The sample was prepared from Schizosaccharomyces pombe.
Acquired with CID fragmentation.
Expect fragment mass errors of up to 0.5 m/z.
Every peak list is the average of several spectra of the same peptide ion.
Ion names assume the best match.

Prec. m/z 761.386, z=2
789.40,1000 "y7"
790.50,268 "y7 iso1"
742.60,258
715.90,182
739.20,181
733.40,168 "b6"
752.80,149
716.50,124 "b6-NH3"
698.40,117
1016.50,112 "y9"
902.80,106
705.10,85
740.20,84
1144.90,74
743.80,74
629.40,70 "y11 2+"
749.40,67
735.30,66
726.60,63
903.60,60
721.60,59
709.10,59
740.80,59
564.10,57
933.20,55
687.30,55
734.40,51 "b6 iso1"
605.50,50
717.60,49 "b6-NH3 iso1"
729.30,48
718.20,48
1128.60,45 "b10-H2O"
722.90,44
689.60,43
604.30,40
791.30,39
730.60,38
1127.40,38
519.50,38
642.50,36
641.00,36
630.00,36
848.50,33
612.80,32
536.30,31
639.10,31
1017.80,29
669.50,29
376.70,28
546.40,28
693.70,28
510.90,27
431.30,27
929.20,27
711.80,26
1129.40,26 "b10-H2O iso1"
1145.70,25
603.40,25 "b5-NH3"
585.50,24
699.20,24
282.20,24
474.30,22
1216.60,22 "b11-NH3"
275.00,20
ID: YTIQNLPSTQSNR - confident
Elemental formula: C64H104N20O23 | Theoretical neutral mass: 1520.7583 Da | Protein's organism: Schizosaccharomyces pombe